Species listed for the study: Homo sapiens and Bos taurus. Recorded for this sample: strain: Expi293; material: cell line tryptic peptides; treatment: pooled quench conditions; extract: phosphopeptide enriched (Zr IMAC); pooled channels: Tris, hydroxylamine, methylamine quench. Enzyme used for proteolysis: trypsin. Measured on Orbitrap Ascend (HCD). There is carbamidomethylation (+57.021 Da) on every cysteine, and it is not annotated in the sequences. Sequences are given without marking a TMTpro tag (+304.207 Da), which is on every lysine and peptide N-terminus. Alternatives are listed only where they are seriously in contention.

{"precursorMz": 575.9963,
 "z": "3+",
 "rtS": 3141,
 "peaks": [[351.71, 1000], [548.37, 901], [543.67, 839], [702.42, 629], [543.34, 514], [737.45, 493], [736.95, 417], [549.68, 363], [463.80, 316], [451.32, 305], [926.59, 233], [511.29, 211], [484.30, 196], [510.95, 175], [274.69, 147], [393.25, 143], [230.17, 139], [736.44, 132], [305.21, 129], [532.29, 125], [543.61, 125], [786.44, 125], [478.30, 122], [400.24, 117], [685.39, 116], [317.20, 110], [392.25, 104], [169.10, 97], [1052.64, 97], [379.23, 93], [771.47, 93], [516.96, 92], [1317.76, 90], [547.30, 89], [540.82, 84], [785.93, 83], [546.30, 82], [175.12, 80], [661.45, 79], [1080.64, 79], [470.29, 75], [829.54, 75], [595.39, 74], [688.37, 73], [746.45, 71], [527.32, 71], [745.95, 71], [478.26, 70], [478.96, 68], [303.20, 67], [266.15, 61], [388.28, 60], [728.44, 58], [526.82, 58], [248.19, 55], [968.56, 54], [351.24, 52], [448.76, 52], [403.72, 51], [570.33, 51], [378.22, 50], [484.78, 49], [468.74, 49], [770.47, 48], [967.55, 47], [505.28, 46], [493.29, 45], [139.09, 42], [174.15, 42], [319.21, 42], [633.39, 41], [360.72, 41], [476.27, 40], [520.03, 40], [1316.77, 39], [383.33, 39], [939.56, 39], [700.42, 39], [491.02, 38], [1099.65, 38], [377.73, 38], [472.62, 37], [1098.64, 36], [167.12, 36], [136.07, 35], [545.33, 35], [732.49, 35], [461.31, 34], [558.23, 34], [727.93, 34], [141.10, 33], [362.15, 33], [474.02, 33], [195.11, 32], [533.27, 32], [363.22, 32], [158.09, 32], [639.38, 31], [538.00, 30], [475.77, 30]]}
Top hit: RTAS[+79.9663]PPALPK
Assignment confidence: 0.99
PTMs: phosphorylation on S4; Precursor mass error: -9.5 ppm; Explained intensity: 52%; From protein: PR domain zinc finger protein 2 (PRDM2, Q13029); Organism: Homo sapiens; Precursor neutral mass: 1724.967 Da; Order taken from the database: T2-A3
Marked peaks: 451.32 y1, 548.37 y2, 274.69 y2²⁺, 661.45 y3, 732.49 y4, 829.54 y5, 926.59 y6, 463.80 y6²⁺, 547.30 y7²⁺, 461.31 b1, 633.39 b3, 317.20 b3²⁺, 533.27 b7²⁺, 545.33 b2-NH3, 702.42 b4-H3PO4, 351.71 b4-H3PO4²⁺, 400.24 b5-H3PO4²⁺, 448.76 b6-H3PO4²⁺, 967.55 b7-H3PO4, 1080.64 b8-H3PO4, 540.82 b8-H3PO4²⁺, 543.34 precursor-H3PO4³⁺, 141.10 internal PA-CO, 167.12 internal PP-CO, 169.10 internal PA, 195.11 internal PP, 266.15 internal PPA, 379.23 internal PPAL, 305.21 whole tag, 543.67 precursor-H3PO4³⁺+i, 968.56 b7-H3PO4+i